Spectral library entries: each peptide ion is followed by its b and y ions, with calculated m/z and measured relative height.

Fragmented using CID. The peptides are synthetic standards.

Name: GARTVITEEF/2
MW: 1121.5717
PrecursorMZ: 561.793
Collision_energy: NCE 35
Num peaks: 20
166.086 89 y1
243.145 3 b5^2
285.167 30 b3
295.129 144 y2
350.211 7 b7^2
386.215 14 b4
414.732 97 b8^2
424.171 83 y3
479.254 999 b9^2
485.283 166 b5
525.219 397 y4
533.282 21 y9^2
598.367 753 b6
638.303 103 y5
699.415 272 b7
737.372 6 y6
828.457 464 b8
838.419 32 y7
957.500 425 b9
994.520 5 y8

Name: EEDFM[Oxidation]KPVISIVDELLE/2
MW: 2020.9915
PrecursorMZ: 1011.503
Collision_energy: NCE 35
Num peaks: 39
374.119 64 b3
374.229 64 y3
496.723 7 b8^2
503.271 103 y4
521.188 90 b4
553.265 40 b9^2
618.298 71 y5
653.323 54 b11^2
668.223 142 b5
702.858 37 b12^2
717.367 277 y6
751.413 259 y13^2
760.371 283 b13^2
796.318 176 b6
824.892 594 b14^2
824.947 594 y14^2
830.451 108 y7
881.434 999 b15^2
882.460 319 y15^2
893.371 30 b7
917.483 252 y8
937.976 853 b16^2
946.982 71 y16^2
992.439 181 b8
1030.567 69 y9
1105.523 566 b9
1129.635 18 y10
1192.555 110 b10
1226.688 150 y11
1305.640 241 b11
1354.783 84 y12
1404.708 279 b12
1501.818 90 y13
1519.735 122 b13
1648.777 112 b14
1648.887 112 y14
1761.862 67 b15
1763.914 39 y15
1874.946 3 b16

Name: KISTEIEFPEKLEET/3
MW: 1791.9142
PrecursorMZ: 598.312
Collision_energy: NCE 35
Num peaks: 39
242.186 7 b2
249.108 25 y2
280.158 1 b5^2
310.169 1 y5^2
329.218 4 b3
336.700 8 b6^2
374.690 1 y6^2
378.151 9 y3
401.221 37 b7^2
423.216 337 y7^2
430.266 6 b4
474.755 113 b8^2
491.235 9 y4
496.750 143 y8^2
523.282 28 b9^2
559.309 125 b5
561.272 20 y9^2
617.814 6 y10^2
619.330 13 y5
651.851 29 b11^2
672.393 63 b6
682.335 3 y11^2
708.393 55 b12^2
732.859 3 y12^2
748.372 24 y6
772.914 308 b13^2
776.375 5 y13^2
801.435 389 b7
832.917 7 y14^2
837.435 999 b14^2
845.425 252 y7
948.504 254 b8
992.494 30 y8
1045.556 1 b9
1121.536 2 y9
1174.599 5 b10
1234.620 1 y10
1302.694 1 b11
1363.663 1 y11

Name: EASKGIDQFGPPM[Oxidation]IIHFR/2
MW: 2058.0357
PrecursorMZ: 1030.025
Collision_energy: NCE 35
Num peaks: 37
322.187 78 y2
416.214 42 b4
459.246 462 y3
473.235 52 b5
517.251 13 b10^2
542.292 183 y9^2
572.330 214 y4
586.320 98 b6
614.304 8 b12^2
615.826 64 y10^2
679.856 20 y11^2
685.414 128 y5
687.822 87 b13^2
701.346 648 b7
737.369 46 y12^2
744.364 22 b14^2
800.906 66 b15^2
822.422 193 y14^2
832.450 52 y6
869.435 76 b16^2
886.469 251 y15^2
929.985 399 y16^2
942.969 88 b17^2
965.504 643 y17^2
976.473 518 b9
1083.577 707 y9
1130.548 40 b11
1230.645 261 y10
1358.704 999 y11
1374.636 93 b13
1473.731 234 y12
1487.720 59 b14
1586.815 68 y13
1600.804 137 b15
1643.836 195 y14
1737.863 86 b16
1884.931 125 b17

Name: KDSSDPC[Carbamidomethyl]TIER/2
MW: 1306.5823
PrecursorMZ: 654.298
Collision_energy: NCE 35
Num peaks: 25
244.129 32 b2
267.114 1 b5^2
304.162 9 y2
331.161 11 b3
388.192 8 y6^2
395.655 1 b7^2
417.246 11 y3
418.193 9 b4
446.179 5 b8^2
502.721 2 b9^2
518.293 19 y4
533.220 510 b5
567.243 1 b10^2
590.251 3 y10^2
630.273 6 b6
678.324 13 y5
775.377 999 y6
790.304 5 b7
890.404 41 y7
891.351 21 b8
977.436 39 y8
1004.435 18 b9
1064.468 140 y9
1133.478 35 b10
1179.495 196 y10

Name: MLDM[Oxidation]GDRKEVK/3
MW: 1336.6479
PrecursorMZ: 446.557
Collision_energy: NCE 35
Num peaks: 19
147.113 13 y1
188.116 1 y3^2
245.132 161 b2
246.181 167 y2
252.163 1 y4^2
330.214 39 y5^2
360.159 46 b3
375.224 2 y3
387.727 8 y6^2
416.238 21 y7^2
418.175 1 b7^2
482.223 9 b8^2
489.755 158 y8^2
503.319 9 y4
507.194 8 b4
547.269 999 y9^2
603.811 857 y10^2
659.420 9 y5
679.243 12 b6

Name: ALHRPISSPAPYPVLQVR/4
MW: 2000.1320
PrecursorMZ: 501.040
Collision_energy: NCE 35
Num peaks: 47
175.119 53 y1
185.128 29 b2
230.147 5 b6^3
258.169 41 y4^2
259.157 16 b7^3
274.187 36 y2
288.168 10 b8^3
288.174 10 b5^2
320.519 5 b9^3
322.187 4 b3
344.198 13 b10^3
356.229 508 y6^2
376.549 145 b11^3
388.232 29 b7^2
402.246 84 y3
430.903 73 b12^3
431.748 27 b8^2
463.254 365 b13^3
478.288 64 b4
480.275 28 b9^2
486.287 142 y8^2
515.330 434 y4
515.793 434 b10^2
533.972 81 b15^3
560.658 3 y15^3
564.320 157 b11^2
570.332 28 y10^2
575.341 22 b5
576.658 14 b16^3
606.344 27 y16^3
613.848 41 y11^2
614.398 95 y5
645.851 999 b12^2
657.364 24 y12^2
688.425 9 b6
694.378 16 b13^2
711.451 232 y6
743.912 40 b14^2
762.433 6 y14^2
775.457 6 b7
800.454 9 b15^2
840.483 2 y15^2
862.489 2 b8
874.515 7 y7
971.567 2 y8
1030.579 5 b10
1042.604 2 y9